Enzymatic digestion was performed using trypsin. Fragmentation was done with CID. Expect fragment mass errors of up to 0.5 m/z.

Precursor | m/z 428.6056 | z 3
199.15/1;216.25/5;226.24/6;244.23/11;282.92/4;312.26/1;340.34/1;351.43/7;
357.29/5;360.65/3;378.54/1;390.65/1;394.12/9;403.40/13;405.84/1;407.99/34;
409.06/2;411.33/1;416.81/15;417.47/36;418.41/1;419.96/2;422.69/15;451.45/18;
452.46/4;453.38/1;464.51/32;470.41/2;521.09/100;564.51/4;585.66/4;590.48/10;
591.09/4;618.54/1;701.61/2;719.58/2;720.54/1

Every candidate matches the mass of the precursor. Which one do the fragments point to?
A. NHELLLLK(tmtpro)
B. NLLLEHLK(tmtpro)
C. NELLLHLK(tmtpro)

C, namely NELLLHLK(tmtpro).

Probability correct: 99%
Annotation: {"a2+": 216.25, "b2+": 244.23, "y2++": 282.92, "y3++": 351.43, "b3+": 357.29, "y4++": 407.99, "b7++": 417.47, "p-H2O+++": 422.69, "y1+": 451.45, "y5++": 464.51, "b4+": 470.41, "y6++": 521.09, "y2+": 564.51, "y7++": 585.66}